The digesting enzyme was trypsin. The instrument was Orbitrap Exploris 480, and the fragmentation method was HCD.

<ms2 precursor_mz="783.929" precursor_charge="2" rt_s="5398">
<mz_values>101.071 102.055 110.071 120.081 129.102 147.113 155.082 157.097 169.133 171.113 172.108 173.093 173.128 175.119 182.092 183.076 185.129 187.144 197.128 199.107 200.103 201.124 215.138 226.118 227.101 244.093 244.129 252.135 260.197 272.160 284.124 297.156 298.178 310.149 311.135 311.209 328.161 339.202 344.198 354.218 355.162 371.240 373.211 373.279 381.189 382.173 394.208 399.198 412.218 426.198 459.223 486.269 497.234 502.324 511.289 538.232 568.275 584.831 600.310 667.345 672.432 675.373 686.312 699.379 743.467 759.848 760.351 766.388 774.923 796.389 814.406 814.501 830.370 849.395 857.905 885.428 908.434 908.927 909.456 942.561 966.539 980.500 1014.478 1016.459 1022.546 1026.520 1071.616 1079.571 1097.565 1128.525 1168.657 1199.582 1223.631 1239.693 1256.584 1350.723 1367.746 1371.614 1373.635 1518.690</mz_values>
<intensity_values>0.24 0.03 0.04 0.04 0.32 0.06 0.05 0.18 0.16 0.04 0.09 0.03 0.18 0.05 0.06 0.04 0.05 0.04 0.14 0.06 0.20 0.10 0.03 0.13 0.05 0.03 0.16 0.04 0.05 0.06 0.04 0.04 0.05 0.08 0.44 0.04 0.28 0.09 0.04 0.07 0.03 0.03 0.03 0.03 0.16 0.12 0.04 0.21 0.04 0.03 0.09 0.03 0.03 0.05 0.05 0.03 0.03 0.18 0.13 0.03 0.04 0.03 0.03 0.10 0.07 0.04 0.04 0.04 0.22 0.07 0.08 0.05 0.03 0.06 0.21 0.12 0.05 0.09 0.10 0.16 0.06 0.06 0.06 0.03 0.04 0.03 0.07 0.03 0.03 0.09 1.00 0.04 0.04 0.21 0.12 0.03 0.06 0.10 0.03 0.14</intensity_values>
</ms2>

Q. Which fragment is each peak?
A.
- 147.113: y1+ +K
- 260.197: y2+ +L
- 373.279: y3+ +L
- 502.324: y4+ +E
- 672.432: y6+ +AV
- 743.467: y7+ +A
- 814.501: y8+ +A
- 942.561: y10+ +GA
- 1168.657: y12+ +PE
- 584.831: y12++
- 1239.693: y13+ +A
- 1367.746: y14+ +Q
- 200.103: b2+ +QA
- 328.161: b3+ +Q
- 399.198: b4+ +A
- 129.102: y1-H2O+
- 1350.723: y14-NH3+
- 675.373: y14-H2O++
- 182.092: b2-H2O+
- 183.076: b2-NH3+
- 310.149: b3-H2O+
- 311.135: b3-NH3+
- 381.189: b4-H2O+
- 382.173: b4-NH3+
- 101.071: a1+
- 172.108: a2+
- 774.923: precursor-H2O++
- 171.113: int. AV
- 199.107: int. PE-CO
- 227.101: int. PE
- 284.124: int. PEG
- 297.156: int. QAP
- 355.162: int. APEG
- 426.198: int. QAPE
- 497.234: int. PEGAAA
- 102.055: E immonium

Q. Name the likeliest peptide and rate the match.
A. QAQAPEGAAAAVELLK [0.99]

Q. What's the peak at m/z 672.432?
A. The signal at m/z 672.432 corresponds to y6+, namely the last 6 residues (AVELLK), charge 1+.

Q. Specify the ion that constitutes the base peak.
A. m/z 1168.657 corresponds to y12+, i.e. the last 12 residues (PEGAAAAVELLK), charge 1+.

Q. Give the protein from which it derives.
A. Ribonuclease D (rnd, Q1MIW2, Rhizobium johnstonii), residues 294 to 309; the same sequence is also encoded elsewhere (other genes: 1).

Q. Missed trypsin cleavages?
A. None present.